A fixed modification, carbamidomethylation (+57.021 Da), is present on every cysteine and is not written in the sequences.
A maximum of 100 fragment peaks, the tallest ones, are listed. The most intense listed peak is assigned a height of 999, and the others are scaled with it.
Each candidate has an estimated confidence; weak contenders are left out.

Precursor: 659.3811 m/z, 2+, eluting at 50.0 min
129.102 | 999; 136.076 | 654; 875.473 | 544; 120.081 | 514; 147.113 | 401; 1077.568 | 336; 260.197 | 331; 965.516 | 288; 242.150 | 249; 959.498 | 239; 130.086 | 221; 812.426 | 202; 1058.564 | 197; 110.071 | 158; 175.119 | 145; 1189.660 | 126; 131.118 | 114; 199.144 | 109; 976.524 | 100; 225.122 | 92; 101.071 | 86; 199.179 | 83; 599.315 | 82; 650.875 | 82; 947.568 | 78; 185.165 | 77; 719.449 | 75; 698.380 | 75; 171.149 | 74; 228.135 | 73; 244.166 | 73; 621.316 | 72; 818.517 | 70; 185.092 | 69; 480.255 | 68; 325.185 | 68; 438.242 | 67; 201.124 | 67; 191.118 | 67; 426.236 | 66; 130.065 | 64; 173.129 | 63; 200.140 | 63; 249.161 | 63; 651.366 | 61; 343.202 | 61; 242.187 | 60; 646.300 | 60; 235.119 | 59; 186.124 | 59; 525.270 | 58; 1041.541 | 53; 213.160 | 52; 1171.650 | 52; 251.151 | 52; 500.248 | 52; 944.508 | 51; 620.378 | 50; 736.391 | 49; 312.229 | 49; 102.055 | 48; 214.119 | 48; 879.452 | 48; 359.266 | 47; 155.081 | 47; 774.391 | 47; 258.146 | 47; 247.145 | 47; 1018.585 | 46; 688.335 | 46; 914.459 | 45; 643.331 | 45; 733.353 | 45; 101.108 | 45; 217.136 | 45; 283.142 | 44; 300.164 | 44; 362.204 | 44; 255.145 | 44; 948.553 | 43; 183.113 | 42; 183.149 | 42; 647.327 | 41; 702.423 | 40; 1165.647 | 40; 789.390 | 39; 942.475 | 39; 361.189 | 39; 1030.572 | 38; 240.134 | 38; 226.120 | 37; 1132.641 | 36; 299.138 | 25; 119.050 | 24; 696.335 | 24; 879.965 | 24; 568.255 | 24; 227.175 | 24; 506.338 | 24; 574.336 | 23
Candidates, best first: {"KGNAEVVNFVLK": "99%"}
Monoisotopic mass: 1316.7452 Da | Error: +1.8 ppm | Explained intensity: 45% | Bond coverage: 11 of 11 | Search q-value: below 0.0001 | Source protein: Peptidase M14 domain-containing protein (A0A7M7QXF9) | Species: Nasonia vitripennis | Neutral mass: 1316.748 Da
Explained peaks:
- 147.11: y1
- 260.20: y2
- 359.27: y3
- 506.34: y4
- 620.38: y5
- 719.45: y6
- 818.52: y7
- 947.57: y8
- 1018.59: y9
- 1132.64: y10
- 1189.66: y11
- 186.12: b2
- 300.16: b3
- 500.25: b5
- 599.32: b6
- 698.38: b7
- 812.43: b8
- 959.50: b9
- 480.26: b9^2
- 1058.56: b10
- 1171.65: b11
- 129.10: y1-H2O
- 130.09: y1-NH3
- 242.19: y2-H2O
- 702.42: y6-NH3
- 283.14: b3-NH3
- 942.48: b9-NH3
- 1041.54: b10-NH3
- 101.11: a1
- 1030.57: a10
- 650.88: precursor-NH3^2
- 361.19: int VNF
- 102.06: immonium E
- 120.08: immonium F

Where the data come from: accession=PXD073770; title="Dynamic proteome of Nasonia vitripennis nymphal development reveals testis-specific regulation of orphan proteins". The sample material stems from Nasonia vitripennis. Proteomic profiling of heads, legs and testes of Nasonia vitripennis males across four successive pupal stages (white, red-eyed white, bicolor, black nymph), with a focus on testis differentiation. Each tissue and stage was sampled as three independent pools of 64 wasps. The peptides result from digestion with trypsin. Instrument = Q Exactive HF.